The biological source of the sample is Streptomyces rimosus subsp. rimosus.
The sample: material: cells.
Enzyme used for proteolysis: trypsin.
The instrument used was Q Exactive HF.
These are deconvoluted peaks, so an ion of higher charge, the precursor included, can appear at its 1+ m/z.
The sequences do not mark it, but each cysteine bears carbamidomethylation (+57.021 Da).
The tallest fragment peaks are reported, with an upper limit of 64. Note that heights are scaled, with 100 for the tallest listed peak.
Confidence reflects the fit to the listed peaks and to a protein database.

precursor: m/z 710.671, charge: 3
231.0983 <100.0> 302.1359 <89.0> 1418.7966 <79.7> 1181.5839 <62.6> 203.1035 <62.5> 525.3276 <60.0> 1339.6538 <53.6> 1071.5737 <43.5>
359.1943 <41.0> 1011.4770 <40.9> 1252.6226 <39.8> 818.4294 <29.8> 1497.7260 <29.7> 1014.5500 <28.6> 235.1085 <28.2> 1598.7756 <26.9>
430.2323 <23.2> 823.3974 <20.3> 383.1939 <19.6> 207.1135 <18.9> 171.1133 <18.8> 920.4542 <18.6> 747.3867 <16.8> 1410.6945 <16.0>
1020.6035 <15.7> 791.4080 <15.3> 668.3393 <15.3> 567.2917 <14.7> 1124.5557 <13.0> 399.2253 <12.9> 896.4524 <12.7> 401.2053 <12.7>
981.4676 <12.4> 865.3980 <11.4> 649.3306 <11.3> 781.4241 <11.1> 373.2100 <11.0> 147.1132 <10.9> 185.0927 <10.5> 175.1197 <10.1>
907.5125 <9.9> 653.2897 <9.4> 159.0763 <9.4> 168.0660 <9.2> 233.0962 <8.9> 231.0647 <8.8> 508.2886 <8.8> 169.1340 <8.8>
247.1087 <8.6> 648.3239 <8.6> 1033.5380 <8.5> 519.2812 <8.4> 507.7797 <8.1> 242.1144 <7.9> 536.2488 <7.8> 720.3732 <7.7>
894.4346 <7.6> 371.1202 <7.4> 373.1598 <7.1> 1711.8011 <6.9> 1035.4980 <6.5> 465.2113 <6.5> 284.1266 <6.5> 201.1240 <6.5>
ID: TEAVMTSASAGIDDLTHAPDK (0.99)
Monoisotopic mass: 2128.9947 Da | Share of listed intensity explained: 56% | Bonds covered: 18 of 20 | Protein: ATP-binding protein (SRIMR7_11510, A0ABY3YYH9) | Measured neutral mass: 2128.991 Da
Fragment assignments:
m/z 147.1132: y1
m/z 359.1943: y3
m/z 430.2323: y4
m/z 567.2917: y5
m/z 668.3393: y6
m/z 781.4241: y7
m/z 896.4524: y8
m/z 1011.4770: y9
m/z 1124.5557: y10
m/z 1181.5839: y11
m/z 1252.6226: y12
m/z 1339.6538: y13
m/z 1410.6945: y14
m/z 1497.7260: y15
m/z 1598.7756: y16
m/z 231.0983: b2
m/z 302.1359: b3
m/z 401.2053: b4
m/z 1711.8011: y17-H2O
m/z 284.1266: b3-H2O
m/z 383.1939: b4-H2O
m/z 203.1035: a2
m/z 373.2100: a4
m/z 159.0763: int. SA
m/z 171.1133: int. AV
m/z 233.0962: int. MT